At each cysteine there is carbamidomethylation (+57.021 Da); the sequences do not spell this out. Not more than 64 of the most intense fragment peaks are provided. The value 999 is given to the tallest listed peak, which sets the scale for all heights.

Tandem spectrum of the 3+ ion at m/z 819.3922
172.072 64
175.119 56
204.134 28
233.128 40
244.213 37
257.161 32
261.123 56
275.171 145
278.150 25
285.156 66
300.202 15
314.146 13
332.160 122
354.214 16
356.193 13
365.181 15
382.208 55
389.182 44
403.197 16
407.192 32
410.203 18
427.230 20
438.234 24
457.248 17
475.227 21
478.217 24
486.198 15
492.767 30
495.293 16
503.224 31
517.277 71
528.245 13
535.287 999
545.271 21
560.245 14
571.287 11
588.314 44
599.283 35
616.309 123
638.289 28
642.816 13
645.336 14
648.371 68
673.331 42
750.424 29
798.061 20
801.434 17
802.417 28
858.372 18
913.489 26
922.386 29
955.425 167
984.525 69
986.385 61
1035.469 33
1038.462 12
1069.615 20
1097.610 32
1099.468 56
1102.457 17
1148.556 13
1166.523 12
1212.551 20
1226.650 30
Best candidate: RPQPGTLYAIEQM[+15.9949]PGYYGAGDR - high, 99%
PTMs: oxidation on M13
Monoisotopic mass: 2455.1590 Da
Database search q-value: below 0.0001
Precursor neutral mass: 2455.155 Da
Order not shown by the fragments: R1-L7, G15-Y16, G18-D21
Matched peaks: 175.119 (y1+), 457.248 (b8++), 475.227 (y5+), 478.217 (y9++), 492.767 (b9++), 638.289 (y6+), 750.424 (b7+), 798.061 (prec-CH4SO+++), 858.372 (y8+), 913.489 (b8+), 955.425 (y9+), 984.525 (b9+), 1038.462 (y10-CH4SO+), 1069.615 (a10+), 1097.610 (b10+), 1102.457 (y10+), 1166.523 (y11-CH4SO+), 1226.650 (b11+)
Likely also present: LGANAILGCSM[+15.9949]SICR, 2+, precursor 819.89. Ions: 356.193 (b4+), 427.230 (b5+), 986.385 (y8+), 1099.468 (y9+), 1212.551 (y10+)

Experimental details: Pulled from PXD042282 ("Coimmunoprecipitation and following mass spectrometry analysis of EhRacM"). Material from Entamoeba histolytica HM-1:IMSS was analysed. Enzymatic digestion was performed using trypsin. Mass spectrometer: Orbitrap Fusion Lumos.